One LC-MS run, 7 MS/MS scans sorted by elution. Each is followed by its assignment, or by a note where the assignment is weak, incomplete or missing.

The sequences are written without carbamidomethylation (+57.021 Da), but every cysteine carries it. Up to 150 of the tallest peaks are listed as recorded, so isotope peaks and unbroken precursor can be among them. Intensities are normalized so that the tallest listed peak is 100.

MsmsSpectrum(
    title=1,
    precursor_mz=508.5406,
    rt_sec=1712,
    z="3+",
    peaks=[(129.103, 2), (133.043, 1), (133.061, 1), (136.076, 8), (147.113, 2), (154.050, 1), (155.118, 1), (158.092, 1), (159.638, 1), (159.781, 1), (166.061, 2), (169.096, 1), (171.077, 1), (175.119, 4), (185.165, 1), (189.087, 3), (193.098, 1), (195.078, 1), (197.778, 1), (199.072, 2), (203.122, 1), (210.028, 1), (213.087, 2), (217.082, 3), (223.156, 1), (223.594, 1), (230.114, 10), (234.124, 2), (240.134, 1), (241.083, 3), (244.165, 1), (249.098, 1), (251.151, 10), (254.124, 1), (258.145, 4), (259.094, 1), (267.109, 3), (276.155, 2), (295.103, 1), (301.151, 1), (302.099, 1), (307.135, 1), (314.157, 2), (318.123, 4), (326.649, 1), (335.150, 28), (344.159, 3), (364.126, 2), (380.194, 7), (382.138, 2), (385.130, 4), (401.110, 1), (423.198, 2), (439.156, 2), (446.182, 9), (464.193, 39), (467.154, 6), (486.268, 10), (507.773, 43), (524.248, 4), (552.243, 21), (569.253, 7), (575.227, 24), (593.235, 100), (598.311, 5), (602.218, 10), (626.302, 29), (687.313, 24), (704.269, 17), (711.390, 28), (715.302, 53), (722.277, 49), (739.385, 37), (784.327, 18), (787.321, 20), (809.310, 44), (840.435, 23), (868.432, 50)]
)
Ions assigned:
- 175.119: y1 +R
- 335.150: y2 +C
- 464.193: y3 +E
- 593.235: y4 +E
- 722.277: y5 +E
- 809.310: y6 +S
- 251.151: b2 +IH
- 380.194: b3 +E
- 552.243: b5 +DG
- 715.302: b6 +Y
- 158.092: y1-NH3
- 318.123: y2-NH3
- 446.182: y3-H2O
- 223.594: y3-H2O++
- 575.227: y4-H2O
- 704.269: y5-H2O
- 784.327: b7-H2O
- 223.156: a2
- 524.248: a5
- 687.313: a6
- 189.087: SE-CO internal
- 199.072: SE-H2O internal
- 217.082: SE internal
- 241.083: EE-H2O internal
- 249.098: HE-H2O internal
- 259.094: EE internal
- 267.109: HE internal
- 302.099: EDG internal
- 364.126: HED-H2O internal
- 382.138: HED internal
- 439.156: HEDG internal
- 133.043: C(cam) immonium
- 136.076: Y immonium
Assignment: IHEDGYSEEECR (prob. 99%)
Monoisotopic mass: 1522.5994 Da
Matched intensity: 60%
Backbone bonds with an ion: 9 of 11
Taxon: Homo sapiens
Precursor neutral mass: 1522.600 Da

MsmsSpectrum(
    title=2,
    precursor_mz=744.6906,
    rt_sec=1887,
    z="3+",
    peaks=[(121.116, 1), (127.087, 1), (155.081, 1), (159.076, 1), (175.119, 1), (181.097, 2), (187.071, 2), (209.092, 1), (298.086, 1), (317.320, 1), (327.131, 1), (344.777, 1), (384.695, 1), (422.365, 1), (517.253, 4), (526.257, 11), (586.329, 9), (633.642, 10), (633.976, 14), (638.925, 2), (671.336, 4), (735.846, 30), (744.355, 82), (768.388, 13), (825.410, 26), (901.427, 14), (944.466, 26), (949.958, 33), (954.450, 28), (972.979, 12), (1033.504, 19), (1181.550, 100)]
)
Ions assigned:
- 671.336: y7
- 768.388: y8 +P
- 384.695: y8++
- 825.410: y9 +G
- 526.257: y11++ +P[+15.9949]P[+15.9949]
- 944.466: y20++
- 972.979: y21++ +G
- 187.071: b2 +GE
- 1181.550: b13
- 1033.504: y11-H2O
- 517.253: y11-H2O++
- 327.131: b4-H2O
- 159.076: a2
- 127.087: GP-CO internal
- 155.081: GP internal
Assignment: GETGPAGRP[+15.9949]GEVGP[+15.9949]P[+15.9949]GPP[+15.9949]GPAGEK (prob. 25%); else GETGPAGRP[+15.9949]GEVGP[+15.9949]P[+15.9949]GPPGP[+15.9949]AGEK (prob. 10%)
The doubt is over which residue is modified.
Precursor neutral mass: 2231.050 Da

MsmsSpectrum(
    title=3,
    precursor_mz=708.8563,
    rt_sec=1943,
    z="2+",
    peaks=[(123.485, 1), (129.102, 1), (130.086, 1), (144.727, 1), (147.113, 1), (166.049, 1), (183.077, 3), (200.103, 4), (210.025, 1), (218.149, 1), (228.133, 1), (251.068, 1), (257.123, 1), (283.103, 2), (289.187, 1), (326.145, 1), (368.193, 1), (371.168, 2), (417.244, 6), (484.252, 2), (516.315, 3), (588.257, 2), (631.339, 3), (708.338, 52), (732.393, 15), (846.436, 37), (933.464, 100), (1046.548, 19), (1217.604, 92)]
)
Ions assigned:
- 147.113: y1 +K
- 218.149: y2 +A
- 289.187: y3 +A
- 417.244: y4 +Q
- 516.315: y5 +V
- 631.339: y6 +D
- 732.393: y7 +T
- 846.436: y8 +N
- 933.464: y9 +S
- 1046.548: y10 +L
- 1217.604: y12 +GN
- 200.103: b2 +AQ
- 257.123: b3 +G
- 371.168: b4 +N
- 484.252: b5 +L
- 129.102: y1-H2O
- 130.086: y1-NH3
- 183.077: b2-NH3
- 228.133: NL internal
Assignment: AQGNLSNTDVQAAK (prob. 99%)
Monoisotopic mass: 1415.7005 Da
Matched intensity: 83%
Backbone bonds with an ion: 12 of 13
Taxon: Homo sapiens
Precursor neutral mass: 1415.698 Da

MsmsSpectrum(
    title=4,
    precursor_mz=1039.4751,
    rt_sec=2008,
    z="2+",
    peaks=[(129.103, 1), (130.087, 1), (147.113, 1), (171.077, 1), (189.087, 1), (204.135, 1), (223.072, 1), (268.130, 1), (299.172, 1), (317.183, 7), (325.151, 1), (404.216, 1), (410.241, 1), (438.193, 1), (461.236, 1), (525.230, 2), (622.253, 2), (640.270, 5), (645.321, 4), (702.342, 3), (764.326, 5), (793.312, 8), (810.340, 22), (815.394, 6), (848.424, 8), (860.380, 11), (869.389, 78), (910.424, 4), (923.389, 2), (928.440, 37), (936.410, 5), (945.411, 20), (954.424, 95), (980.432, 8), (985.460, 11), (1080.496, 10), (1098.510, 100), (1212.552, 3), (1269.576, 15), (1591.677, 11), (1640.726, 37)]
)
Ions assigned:
- 147.113: y1 +K
- 204.135: y2 +G
- 317.183: y3 +P[+15.9949]
- 404.216: y4 +S
- 461.236: y5 +G
- 645.321: y7 +PS
- 702.342: y8 +G
- 815.394: y9 +P[+15.9949]
- 928.440: y10 +P[+15.9949]
- 985.460: y11 +G
- 1098.510: y12 +P[+15.9949]
- 1212.552: y13 +N
- 1269.576: y14 +G
- 1640.726: y18
- 869.389: y19++ +P
- 954.424: y21++ +P[+15.9949]G
- 129.103: y1-H2O
- 130.087: y1-NH3
- 299.172: y3-H2O
- 910.424: y10-H2O
- 1080.496: y12-H2O
- 860.380: y19-H2O++
- 945.411: y21-H2O++
- 171.077: P[+15.9949]G internal
- 268.130: P[+15.9949]GP internal
- 325.151: GPP[+15.9949]G internal
- 525.230: P[+15.9949]GPP[+15.9949]GS internal
Assignment: GLP[+15.9949]GPP[+15.9949]GSNGNP[+15.9949]GP[+15.9949]P[+15.9949]GPSGSP[+15.9949]GK (prob. 70%)
Precursor neutral mass: 2076.936 Da

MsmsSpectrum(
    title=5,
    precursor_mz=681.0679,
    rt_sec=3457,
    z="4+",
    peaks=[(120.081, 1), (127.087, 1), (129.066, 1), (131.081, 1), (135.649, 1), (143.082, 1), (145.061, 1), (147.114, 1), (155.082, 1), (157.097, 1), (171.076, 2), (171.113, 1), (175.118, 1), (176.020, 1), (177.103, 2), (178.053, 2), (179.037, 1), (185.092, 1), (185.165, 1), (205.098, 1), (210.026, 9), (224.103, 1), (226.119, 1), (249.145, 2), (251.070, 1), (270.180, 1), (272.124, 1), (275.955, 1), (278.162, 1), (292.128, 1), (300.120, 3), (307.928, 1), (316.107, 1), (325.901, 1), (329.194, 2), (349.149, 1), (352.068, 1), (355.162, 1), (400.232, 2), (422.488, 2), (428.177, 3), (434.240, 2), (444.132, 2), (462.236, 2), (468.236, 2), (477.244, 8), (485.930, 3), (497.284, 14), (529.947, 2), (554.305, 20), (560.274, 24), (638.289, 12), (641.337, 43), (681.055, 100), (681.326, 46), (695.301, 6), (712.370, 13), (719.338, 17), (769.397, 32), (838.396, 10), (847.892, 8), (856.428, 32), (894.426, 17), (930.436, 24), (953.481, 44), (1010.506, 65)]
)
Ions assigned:
- 175.118: y1 +R
- 329.194: y3 +GP
- 400.232: y4 +A
- 497.284: y5 +P
- 249.145: y5++
- 554.305: y6 +G
- 641.337: y7 +S
- 712.370: y8 +A
- 769.397: y9 +G
- 856.428: y10 +S
- 953.481: y11 +P
- 477.244: y11++
- 1010.506: y12 +G
- 719.338: y16++
- 847.892: y19++ +P[+15.9949]GS
- 205.098: b2 +GF
- 292.128: b3 +S
- 349.149: b4 +G
- 462.236: b5 +L
- 930.436: b10
- 468.236: y11-H2O++
- 177.103: a2
- 434.240: a5
- 127.087: GP-CO internal
- 129.066: GA internal
- 143.082: GP[+15.9949]-CO internal
- 145.061: SG internal
- 155.082: GP internal
- 157.097: PS-CO internal
- 171.076: GP[+15.9949] internal
- 171.113: GL internal
- 185.092: PS internal
- 226.119: GPA internal
- 300.120: P[+15.9949]GE internal
- 355.162: PP[+15.9949]GS internal
- 428.177: P[+15.9949]GEQ internal
- 120.081: F immonium
Assignment: GFSGLQGP[+15.9949]P[+15.9949]GPP[+15.9949]GSP[+15.9949]GEQGPSGASGPAGPR (prob. 55%); else GFSGLQGPP[+15.9949]GP[+15.9949]P[+15.9949]GSP[+15.9949]GEQGPSGASGPAGPR (prob. 10%)
The doubt is over which residue is modified.
Precursor neutral mass: 2720.242 Da

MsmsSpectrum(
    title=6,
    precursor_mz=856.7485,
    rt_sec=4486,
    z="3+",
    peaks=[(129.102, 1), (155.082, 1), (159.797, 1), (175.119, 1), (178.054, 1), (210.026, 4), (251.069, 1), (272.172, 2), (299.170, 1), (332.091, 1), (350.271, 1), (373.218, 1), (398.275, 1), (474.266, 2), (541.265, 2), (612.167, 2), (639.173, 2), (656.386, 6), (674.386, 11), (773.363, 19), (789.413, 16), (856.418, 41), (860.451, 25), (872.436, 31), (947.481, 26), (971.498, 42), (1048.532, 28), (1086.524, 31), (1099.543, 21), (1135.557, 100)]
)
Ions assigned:
- 175.119: y1 +R
- 272.172: y2 +P
- 373.218: y3 +T
- 474.266: y4 +T
- 674.386: y6 +SL
- 789.413: y7 +D
- 860.451: y8 +A
- 947.481: y9 +S
- 1048.532: y10 +T
- 1135.557: y11 +S
- 773.363: b6
- 872.436: b7 +V
- 971.498: b8 +V
- 1086.524: b9 +N[+0.9840]
Assignment: VREQMEVVN[+0.9840]M[+15.9949]SLSTSADSLTTPR (prob. 90%)
Monoisotopic mass: 2567.2207 Da
Matched intensity: 80%
Backbone bonds with an ion: 14 of 22
Taxon: Homo sapiens
Precursor neutral mass: 2567.224 Da

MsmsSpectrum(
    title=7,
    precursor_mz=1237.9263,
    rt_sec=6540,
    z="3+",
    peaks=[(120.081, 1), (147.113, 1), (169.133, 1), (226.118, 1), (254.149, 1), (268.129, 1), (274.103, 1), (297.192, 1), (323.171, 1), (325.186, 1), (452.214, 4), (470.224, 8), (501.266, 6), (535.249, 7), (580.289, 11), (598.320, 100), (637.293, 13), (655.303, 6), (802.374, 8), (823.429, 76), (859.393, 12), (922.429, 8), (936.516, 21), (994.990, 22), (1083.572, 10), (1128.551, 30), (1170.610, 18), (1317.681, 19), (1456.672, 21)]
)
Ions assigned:
- 147.113: y1 +K
- 501.266: y4 +PQE
- 598.320: y5 +P
- 823.429: y7 +PQ
- 936.516: y8 +L
- 1083.572: y9 +F
- 1170.610: y10 +S
- 1317.681: y11 +F
- 994.990: y18++
- 1128.551: y21++ +P[+15.9949]PG
- 274.103: b3 +TGD
- 655.303: b8
- 922.429: b11 +PP[+15.9949]G
- 1456.672: b17
- 637.293: b8-H2O
- 226.118: PQ internal
- 254.149: GPV internal
- 268.129: GPP[+15.9949] internal
- 323.171: PQP internal
- 325.186: AGPV internal
- 452.214: PPQE internal
- 535.249: P[+15.9949]P[+15.9949]GPPG internal
- 120.081: F immonium
Assignment: TGDAGPVGPP[+15.9949]GP[+15.9949]P[+15.9949]GPPGP[+15.9949]PGPPSAGFDFSFLPQPPQEK (prob. 10%); else TGDAGPVGP[+15.9949]PGP[+15.9949]P[+15.9949]GPPGPP[+15.9949]GPPSAGFDFSFLPQPPQEK (prob. 10%); else TGDAGPVGP[+15.9949]PGPP[+15.9949]GPP[+15.9949]GP[+15.9949]PGPPSAGFDFSFLPQPPQEK (prob. 10%)
The doubt is over which residue is modified.
Precursor neutral mass: 3710.757 Da

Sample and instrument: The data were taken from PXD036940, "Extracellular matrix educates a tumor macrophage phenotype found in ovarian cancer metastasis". Material from Homo sapiens was analysed. The sample: clinical group: ovarian cancer metastasis; extract: ECM enrichment, urea solubilization, trypsin digest. Cleavage enzyme: trypsin. Analysis was carried out on Q Exactive.